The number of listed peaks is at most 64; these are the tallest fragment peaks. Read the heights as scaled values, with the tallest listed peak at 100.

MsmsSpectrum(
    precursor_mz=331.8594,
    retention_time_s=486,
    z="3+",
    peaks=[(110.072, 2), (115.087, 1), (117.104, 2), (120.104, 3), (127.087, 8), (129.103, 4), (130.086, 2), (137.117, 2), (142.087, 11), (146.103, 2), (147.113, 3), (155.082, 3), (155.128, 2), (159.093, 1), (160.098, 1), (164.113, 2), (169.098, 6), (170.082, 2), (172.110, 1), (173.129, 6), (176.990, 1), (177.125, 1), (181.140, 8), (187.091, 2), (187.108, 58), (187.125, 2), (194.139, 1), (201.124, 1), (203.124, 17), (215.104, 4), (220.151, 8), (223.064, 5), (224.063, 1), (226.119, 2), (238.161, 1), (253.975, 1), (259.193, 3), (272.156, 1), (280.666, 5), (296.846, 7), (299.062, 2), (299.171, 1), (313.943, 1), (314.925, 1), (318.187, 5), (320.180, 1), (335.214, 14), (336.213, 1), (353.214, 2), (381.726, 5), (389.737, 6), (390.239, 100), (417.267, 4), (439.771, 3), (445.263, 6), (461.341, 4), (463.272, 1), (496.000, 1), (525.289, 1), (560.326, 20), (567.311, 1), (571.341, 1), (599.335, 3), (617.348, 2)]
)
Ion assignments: y1 at 181.140, y2 at 238.161, y3 at 335.214, y4 at 463.272, y5 at 560.326, y5^2 at 280.666, y7^2 at 390.239, y8^2 at 439.771, b2 at 215.104, y1-NH3 at 164.113, y2-H2O at 220.151, y3-NH3 at 318.187, y4-H2O at 445.263, y5-NH3^2 at 272.156, y6-NH3^2 at 353.214, y7-NH3^2 at 381.726, a2 at 187.108, int. PG-CO at 127.087, int. PG at 155.082, int. PQ at 226.119
First choice: DVGR[Label:13C(6)]PQPGR[Label:13C(6)]
Estimated probability: 0.99
Modified residues: a heavy SILAC label on R4 and a heavy SILAC label on R9 | Chemical formula: C28[13C]12H68N16O13 | Monoisotopic mass: 992.5554 Da | Mass error: +0.9 ppm | Cleavages seen: 7 of 8 | Organism: Homo sapiens

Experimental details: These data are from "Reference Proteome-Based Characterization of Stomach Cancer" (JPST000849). Sample from Homo sapiens. Conditions of this sample: strain: MKN-74; material: cells; health: stomach cancer; fraction: fraction 7. Proteins were digested with trypsin. Spectra from Q Exactive, fragmentation method HCD.